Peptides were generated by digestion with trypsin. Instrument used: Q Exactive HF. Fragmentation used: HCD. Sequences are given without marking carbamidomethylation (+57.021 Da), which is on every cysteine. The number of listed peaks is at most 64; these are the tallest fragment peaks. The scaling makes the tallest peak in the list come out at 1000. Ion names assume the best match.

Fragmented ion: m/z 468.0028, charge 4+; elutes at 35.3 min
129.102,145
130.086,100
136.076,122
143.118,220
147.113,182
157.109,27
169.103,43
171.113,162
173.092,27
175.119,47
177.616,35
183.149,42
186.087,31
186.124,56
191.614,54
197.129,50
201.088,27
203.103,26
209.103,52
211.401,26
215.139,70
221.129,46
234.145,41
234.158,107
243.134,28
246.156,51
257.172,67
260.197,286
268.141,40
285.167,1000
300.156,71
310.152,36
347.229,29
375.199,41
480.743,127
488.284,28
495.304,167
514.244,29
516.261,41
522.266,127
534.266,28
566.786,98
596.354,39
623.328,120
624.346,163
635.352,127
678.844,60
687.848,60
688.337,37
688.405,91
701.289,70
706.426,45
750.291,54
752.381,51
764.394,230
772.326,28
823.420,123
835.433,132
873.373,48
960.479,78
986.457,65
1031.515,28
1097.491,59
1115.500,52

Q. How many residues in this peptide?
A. 16 residues long.

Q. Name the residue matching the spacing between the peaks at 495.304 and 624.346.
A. Peak-to-peak difference 129.042; matches glutamate (E), residue mass 129.043.

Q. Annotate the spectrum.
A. y1 at 147.113, y2 at 260.197, y6 at 752.381, y7 at 823.420, y8 at 960.479, y8(2+) at 480.743, y9 at 1031.515, y9(2+) at 516.261, y10(2+) at 566.786, y12(2+) at 687.848, b2 at 285.167, b3(2+) at 191.614, b4 at 495.304, b5 at 624.346, y1-H2O at 129.102, y1-NH3 at 130.086, y12-H2O(2+) at 678.844, b2-NH3 at 268.141, a2 at 257.172, a5 at 596.354, internal-TA at 173.092, internal-LT-H2O at 197.129, internal-AE at 201.088, internal-AH at 209.103, internal-LT at 215.139, internal-LE at 243.134, internal-TAH at 310.152

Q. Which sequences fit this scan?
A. RQPLELTAHAETFDIK
Estimated probability: 99%

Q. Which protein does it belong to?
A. Small ribosomal subunit protein uS9 (rpsI, Q0KED8), residues 49 to 64.